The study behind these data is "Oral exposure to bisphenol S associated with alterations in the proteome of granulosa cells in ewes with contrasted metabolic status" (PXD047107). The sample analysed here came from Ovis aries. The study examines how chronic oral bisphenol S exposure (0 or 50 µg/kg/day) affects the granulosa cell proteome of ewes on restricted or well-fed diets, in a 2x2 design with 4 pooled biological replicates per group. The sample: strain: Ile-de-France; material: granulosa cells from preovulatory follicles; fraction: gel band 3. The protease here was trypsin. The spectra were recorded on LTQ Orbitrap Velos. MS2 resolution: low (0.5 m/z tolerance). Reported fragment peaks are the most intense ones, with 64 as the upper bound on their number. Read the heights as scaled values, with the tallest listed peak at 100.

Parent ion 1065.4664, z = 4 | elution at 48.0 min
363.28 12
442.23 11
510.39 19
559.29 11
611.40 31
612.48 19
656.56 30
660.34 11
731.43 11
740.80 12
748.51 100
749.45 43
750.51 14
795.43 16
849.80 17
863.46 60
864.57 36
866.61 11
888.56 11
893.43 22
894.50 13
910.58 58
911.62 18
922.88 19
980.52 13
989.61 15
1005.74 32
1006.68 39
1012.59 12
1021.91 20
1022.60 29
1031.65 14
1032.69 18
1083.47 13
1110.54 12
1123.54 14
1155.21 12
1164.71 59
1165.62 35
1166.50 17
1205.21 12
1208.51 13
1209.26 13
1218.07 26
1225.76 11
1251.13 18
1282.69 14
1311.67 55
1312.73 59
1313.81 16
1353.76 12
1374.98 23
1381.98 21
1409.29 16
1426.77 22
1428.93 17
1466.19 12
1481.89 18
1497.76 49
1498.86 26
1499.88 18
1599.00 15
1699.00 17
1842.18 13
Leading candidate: TVTNAEGHTETTKEVVKSEDGSDC[Propionamide]GDADFDWDHTFSTR
Conf.: 35%
Precursor neutral mass: 4257.836 Da
Fragment ions:
y3 363.28
y4 510.39
y5 611.40
y6 748.51
y7 863.46
y9 1164.71
y10 1311.67
y10²⁺ 656.56
y11 1426.77
y12 1497.76
y26³⁺ 1006.68
b15 1599.00
b16²⁺ 849.80
b19²⁺ 1021.91
b26²⁺ 1381.98
b31²⁺ 1699.00
y6-NH3 731.43
y8-H2O 1031.65
b9-H2O 893.43
b10-H2O 1022.60
b11-H2O 1123.54
a10 or b19-H2O²⁺ 1012.59
b29³⁺ or y8-NH3 1032.69
b23²⁺ or y21-H2O²⁺ 1208.51
b13-NH3 or y36³⁺ 1353.76
y6 13C 749.45
y7 13C 864.57
y9 13C 1165.62
y12 13C 1498.86